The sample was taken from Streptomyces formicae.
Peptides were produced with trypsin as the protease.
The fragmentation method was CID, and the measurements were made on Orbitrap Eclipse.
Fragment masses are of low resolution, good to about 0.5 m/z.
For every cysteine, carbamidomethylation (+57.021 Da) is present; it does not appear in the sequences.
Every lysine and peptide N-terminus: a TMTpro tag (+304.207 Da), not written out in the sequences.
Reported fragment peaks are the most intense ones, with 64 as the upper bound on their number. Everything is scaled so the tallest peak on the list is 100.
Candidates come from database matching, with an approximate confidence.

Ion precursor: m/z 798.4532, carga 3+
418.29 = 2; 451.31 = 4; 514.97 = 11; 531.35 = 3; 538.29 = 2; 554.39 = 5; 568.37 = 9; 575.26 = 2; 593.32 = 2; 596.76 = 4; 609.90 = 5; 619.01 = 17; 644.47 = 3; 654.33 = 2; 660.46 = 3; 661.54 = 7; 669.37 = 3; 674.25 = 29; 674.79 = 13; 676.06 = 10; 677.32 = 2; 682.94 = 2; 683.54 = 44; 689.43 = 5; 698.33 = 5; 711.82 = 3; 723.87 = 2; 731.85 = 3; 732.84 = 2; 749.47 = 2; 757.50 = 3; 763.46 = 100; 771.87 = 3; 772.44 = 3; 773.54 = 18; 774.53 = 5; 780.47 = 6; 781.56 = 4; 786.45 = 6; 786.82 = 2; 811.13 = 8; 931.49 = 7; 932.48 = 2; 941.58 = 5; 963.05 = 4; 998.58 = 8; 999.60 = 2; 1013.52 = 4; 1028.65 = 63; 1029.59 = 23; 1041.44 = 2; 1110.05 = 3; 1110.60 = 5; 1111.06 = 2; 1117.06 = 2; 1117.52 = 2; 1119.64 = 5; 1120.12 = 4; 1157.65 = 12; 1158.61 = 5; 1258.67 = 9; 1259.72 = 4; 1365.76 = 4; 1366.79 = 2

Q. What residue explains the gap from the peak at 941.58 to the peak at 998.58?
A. It works out to 57.00, which fits glycine (G) (residue mass 57.02).

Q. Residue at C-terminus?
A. Arginine (R)

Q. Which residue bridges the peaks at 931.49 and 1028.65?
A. A gap of 97.16 fits proline (P), residue mass 97.05.

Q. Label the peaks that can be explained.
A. 763.46 is y7, 931.49 is y9, 1028.65 is y10, 514.97 is y10^2, 1157.65 is y11, 1258.67 is y12, 698.33 is y13^2, 811.13 is y16^2, 418.29 is b1, 531.35 is b2, 644.47 is b3, 773.54 is b4, 941.58 is b6, 998.58 is b7, 568.37 is b8^2, 619.01 is b9^2, 1365.76 is b10, 683.54 is b10^2, 780.47 is b12^2, 674.25 is b10-H2O^2, 774.53 is b4 iso1, 932.48 is y9 iso1, 999.60 is b7 iso1, 1029.59 is y10 iso1, 1158.61 is y11 iso1, 1259.72 is y12 iso1, 1366.79 is b10 iso1

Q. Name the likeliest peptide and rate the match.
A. LILEPAGHTEPPAGYLAALR (confident, 99%)

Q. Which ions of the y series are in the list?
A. y7, y9, y10, y11, y12, y13 and y16.